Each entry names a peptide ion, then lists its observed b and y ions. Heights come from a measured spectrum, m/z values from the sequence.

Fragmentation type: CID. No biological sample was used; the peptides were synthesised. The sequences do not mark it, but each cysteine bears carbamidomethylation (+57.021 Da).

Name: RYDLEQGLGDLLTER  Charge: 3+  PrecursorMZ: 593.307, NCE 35
175.12 1 y(1)+
304.16 11 y(2)+
316.19 1 y(5)++
339.17 2 b(5)++
402.22 3 y(7)++
403.20 5 b(6)++
405.21 53 y(3)+
431.71 20 b(7)++
435.20 2 b(3)+
458.76 5 y(8)++
487.27 7 y(9)++
488.25 82 b(8)++
516.76 16 b(9)++
518.29 41 y(4)+
548.28 6 b(4)+
551.30 6 y(10)++
574.27 25 b(10)++
631.38 79 y(5)+
677.33 11 b(5)+
687.36 100 b(12)++
729.88 5 y(13)++
737.88 16 b(13)++
746.40 17 y(6)+
802.40 10 b(14)++
803.43 71 y(7)+
805.38 12 b(6)+
862.41 27 b(7)+
916.51 3 y(8)+
973.53 6 y(9)+
975.49 4 b(8)+
1032.51 1 b(9)+
1147.54 5 b(10)+
1260.62 1 b(11)+

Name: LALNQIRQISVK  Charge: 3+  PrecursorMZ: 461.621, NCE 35
185.13 10 b(2)+
365.73 1 y(6)++
422.27 2 y(7)++
486.30 1 y(8)++
543.32 8 y(9)++
599.87 100 y(10)++
635.39 27 y(11)++

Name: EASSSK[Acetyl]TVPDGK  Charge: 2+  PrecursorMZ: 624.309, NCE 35
204.13 5 y(2)+
319.16 1 y(3)+
416.21 100 y(4)+
416.71 9 b(8)++
462.18 1 b(5)+
515.28 12 y(5)+
524.27 6 y(10)++
616.33 13 y(6)+
632.29 1 b(6)+
733.34 2 b(7)+
786.44 5 y(7)+
832.40 21 b(8)+
873.47 4 y(8)+
960.50 3 y(9)+
1044.48 2 b(10)+
1047.53 4 y(10)+

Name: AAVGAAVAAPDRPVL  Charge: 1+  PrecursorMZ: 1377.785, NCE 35
441.25 7 b(6)+
484.32 100 y(4)+
540.31 3 b(7)+
611.35 9 b(8)+
682.39 5 b(9)+
696.40 10 y(6)+
767.44 10 y(7)+
838.48 7 y(8)+
937.55 9 y(9)+
1008.58 3 y(10)+
1050.57 76 b(12)+
1079.62 10 y(11)+
1136.64 10 y(12)+
1235.71 10 y(13)+
1246.69 38 b(14)+
1306.75 2 y(14)+

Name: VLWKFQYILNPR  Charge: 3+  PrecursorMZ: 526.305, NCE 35
213.16 8 b(2)+
272.17 2 y(2)+
386.21 6 y(3)+
388.23 1 y(6)++
401.73 1 b(6)++
483.27 5 b(7)++
499.30 16 y(4)+
539.81 3 b(8)++
589.84 3 y(9)++
596.35 3 b(9)++
612.38 3 y(5)+
653.37 2 b(10)++
674.40 2 b(5)+
682.88 100 y(10)++
739.42 6 y(11)++
775.45 2 y(6)+
802.46 2 b(6)+
965.52 4 b(7)+

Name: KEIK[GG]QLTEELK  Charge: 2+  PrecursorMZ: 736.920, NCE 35
258.14 12 b(2)+
260.20 39 y(2)+
310.17 3 y(5)++
366.71 2 y(6)++
371.23 45 b(3)+
389.24 23 y(3)+
427.76 8 b(6)++
430.74 8 y(7)++
478.28 5 b(7)++
518.28 29 y(4)+
542.80 12 b(8)++
551.81 20 y(8)++
607.32 33 b(9)++
608.35 40 y(9)++
613.37 50 b(4)+
619.33 72 y(5)+
663.87 100 b(10)++
672.87 66 y(10)++
732.41 2 y(6)+
741.43 5 b(5)+
854.51 42 b(6)+
860.47 65 y(7)+
955.56 31 b(7)+
1084.60 38 b(8)+
1102.61 43 y(8)+
1213.64 88 b(9)+
1215.69 52 y(9)+
1326.73 46 b(10)+
1344.74 49 y(10)+

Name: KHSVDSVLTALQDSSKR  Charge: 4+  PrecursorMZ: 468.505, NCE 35
175.12 2 y(1)+
239.14 2 y(4)++
284.15 8 b(5)++
302.17 2 y(8)+++
327.66 2 b(6)++
335.85 7 y(9)+++
353.19 2 b(3)+
360.69 4 y(6)++
373.54 15 y(10)+++
377.20 20 b(7)++
390.25 2 y(3)+
406.57 1 y(11)+++
417.23 20 y(7)++
427.24 2 b(12)+++
433.74 14 b(8)++
435.58 2 y(12)+++
452.26 2 b(4)+
452.75 41 y(8)++
477.28 2 y(4)+
484.26 5 b(9)++
494.59 3 b(14)+++
503.27 100 y(9)++
519.78 3 b(10)++
523.60 1 b(15)+++
535.95 1 y(15)+++
559.81 52 y(10)++
566.30 4 b(16)+++
567.29 6 b(5)+
576.32 5 b(11)++
581.64 6 y(16)+++
592.30 4 y(5)+
609.35 10 y(11)++
652.86 13 y(12)++
654.32 7 b(6)+
710.38 5 y(13)++
720.36 2 y(6)+
753.39 11 b(7)+
866.47 2 b(8)+

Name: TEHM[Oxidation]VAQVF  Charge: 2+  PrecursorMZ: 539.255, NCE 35
166.09 7 y(1)+
231.10 2 b(2)+
265.15 19 y(2)+
343.15 1 b(6)++
393.21 6 y(3)+
407.18 12 b(7)++
456.72 100 b(8)++
464.25 5 y(4)+
515.19 1 b(4)+
614.26 9 b(5)+
685.30 9 b(6)+
813.36 40 b(7)+
912.42 15 b(8)+

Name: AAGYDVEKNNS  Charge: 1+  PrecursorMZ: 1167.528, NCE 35
462.23 25 y(4)+
478.19 6 b(5)+
577.26 13 b(6)+
591.27 27 y(5)+
690.34 29 y(6)+
706.30 30 b(7)+
805.37 15 y(7)+
834.40 28 b(8)+
948.44 61 b(9)+
968.43 6 y(8)+
1025.45 41 y(9)+
1062.49 100 b(10)+
1096.49 8 y(10)+